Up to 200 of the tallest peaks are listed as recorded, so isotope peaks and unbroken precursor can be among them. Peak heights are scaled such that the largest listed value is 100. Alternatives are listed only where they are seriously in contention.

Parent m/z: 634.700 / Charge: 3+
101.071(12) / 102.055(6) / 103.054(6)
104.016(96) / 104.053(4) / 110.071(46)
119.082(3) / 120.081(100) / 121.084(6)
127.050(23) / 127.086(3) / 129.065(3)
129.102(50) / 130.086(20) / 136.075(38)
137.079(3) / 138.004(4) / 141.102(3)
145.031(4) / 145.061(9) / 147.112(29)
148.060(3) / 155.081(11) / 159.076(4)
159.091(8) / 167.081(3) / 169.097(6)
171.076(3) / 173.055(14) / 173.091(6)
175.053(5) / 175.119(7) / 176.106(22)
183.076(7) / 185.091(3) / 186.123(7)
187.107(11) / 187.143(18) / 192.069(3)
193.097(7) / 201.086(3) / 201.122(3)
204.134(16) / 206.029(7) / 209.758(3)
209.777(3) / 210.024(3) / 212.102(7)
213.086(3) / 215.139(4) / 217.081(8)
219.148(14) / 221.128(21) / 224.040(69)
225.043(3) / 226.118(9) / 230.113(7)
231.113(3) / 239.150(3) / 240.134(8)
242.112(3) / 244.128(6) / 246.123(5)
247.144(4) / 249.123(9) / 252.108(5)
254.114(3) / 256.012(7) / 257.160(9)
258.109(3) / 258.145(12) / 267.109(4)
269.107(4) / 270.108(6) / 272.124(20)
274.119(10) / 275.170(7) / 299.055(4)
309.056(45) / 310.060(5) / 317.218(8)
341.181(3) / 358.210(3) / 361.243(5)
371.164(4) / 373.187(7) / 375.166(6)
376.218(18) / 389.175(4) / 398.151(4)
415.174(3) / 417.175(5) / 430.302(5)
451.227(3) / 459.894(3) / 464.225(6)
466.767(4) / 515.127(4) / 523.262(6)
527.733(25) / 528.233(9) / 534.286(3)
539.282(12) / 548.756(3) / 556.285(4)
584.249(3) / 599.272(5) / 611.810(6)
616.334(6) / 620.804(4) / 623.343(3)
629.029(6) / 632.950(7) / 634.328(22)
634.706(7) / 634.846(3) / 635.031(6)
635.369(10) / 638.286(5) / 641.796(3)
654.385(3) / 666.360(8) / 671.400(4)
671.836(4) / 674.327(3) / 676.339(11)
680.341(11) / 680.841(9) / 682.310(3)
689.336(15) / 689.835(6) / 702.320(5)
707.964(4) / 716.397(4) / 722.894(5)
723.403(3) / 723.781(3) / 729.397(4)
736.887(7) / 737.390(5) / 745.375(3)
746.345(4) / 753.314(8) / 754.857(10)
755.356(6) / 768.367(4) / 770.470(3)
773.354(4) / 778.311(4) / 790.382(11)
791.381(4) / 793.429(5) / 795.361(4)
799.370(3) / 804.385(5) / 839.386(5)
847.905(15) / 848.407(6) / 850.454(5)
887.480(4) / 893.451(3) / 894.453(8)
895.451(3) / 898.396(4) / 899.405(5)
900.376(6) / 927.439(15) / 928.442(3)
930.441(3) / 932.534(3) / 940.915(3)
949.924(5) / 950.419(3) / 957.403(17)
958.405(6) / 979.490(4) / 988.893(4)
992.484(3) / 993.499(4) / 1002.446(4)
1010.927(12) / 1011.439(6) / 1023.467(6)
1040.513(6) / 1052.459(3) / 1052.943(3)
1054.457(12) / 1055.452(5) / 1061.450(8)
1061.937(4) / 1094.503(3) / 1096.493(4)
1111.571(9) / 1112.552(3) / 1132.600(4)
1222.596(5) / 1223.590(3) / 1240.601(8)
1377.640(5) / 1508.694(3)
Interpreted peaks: [(102.055, "imm. E"), (110.071, "imm. H"), (129.102, "y1-H2O"), (130.086, "y1-NH3"), (147.112, "y1"), (169.097, "b2-NH3"), (186.123, "b2"), (187.107, "y2-NH3"), (204.134, "y2"), (317.218, "y3"), (341.181, "b4-NH3"), (358.210, "b4"), (430.302, "y4"), (466.767, "y8^2+"), (611.810, "b12^2+"), (616.334, "y11^2+"), (629.029, "parent-NH3^3+"), (654.385, "b7-NH3"), (671.400, "b7"), (671.836, "b13-NH3^2+"), (680.341, "b13^2+"), (680.841, "b13^2+ M+1"), (716.397, "y13^2+"), (736.887, "b14^2+"), (737.390, "b14^2+ M+1"), (770.470, "b8"), (793.429, "b15^2+"), (850.454, "y16-NH3^2+"), (887.480, "y17^2+"), (932.534, "y8"), (1132.600, "y10")]
Leading candidate: KGTAISLVEAHDHLLLGK, high
Modifications: none | Bonds covered: 13 of 17 | Measured neutral mass: 1901.078 Da
Looks chimeric with: TIPGFDDYNAR, 2+, precursor 634.80. Ions: y1 175.119, b2 215.139, y4 523.262, y5 638.286, y6 753.314, y7 900.376, y8 957.403, y9 1054.457

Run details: The protease here was trypsin. Spectra were acquired on Q Exactive HF.